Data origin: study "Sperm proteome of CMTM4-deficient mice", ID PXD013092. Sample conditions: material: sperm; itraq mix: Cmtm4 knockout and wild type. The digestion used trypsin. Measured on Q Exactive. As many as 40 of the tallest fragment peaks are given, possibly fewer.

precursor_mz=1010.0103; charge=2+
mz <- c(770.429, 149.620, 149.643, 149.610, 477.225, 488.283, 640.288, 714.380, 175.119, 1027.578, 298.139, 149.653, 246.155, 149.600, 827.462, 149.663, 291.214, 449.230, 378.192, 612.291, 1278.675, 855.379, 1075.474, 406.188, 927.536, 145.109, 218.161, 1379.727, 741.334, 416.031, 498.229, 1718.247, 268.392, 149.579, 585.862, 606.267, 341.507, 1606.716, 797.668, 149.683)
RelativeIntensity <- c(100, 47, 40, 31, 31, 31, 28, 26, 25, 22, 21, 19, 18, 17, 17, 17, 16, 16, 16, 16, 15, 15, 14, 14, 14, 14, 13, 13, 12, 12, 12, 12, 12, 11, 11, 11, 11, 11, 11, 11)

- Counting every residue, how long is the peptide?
  Residue count: 16.

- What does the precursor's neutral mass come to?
  The calculation (m/z − 1.00728) × 2 returns 2018.006 Da.

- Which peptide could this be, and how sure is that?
  (itraq4)-TC(cam)AYTNHTVLPEALER
Match confidence: near certain, 99%

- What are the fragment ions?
  - whole tag, 145.109
- y1, 175.119
- a1, 218.161
- b1, 246.155
- PEA internal, 298.139
- a2, 378.192
- b2, 406.188
- a3, 449.230
- b3, 477.225
- y4, 488.283
- a4, 612.291
- b4, 640.288
- y6, 714.380
- b5, 741.334
- y7, 827.462
- b6, 855.379
- y9, 1027.578
- b8-H2O, 1075.474
- y11, 1278.675
- y12, 1379.727

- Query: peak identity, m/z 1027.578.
  m/z 1027.578 is assigned as y9, that is, the last 9 residues (TVLPEALER), charge 1+.

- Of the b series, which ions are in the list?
  b1, b2, b3, b4, b5 and b6.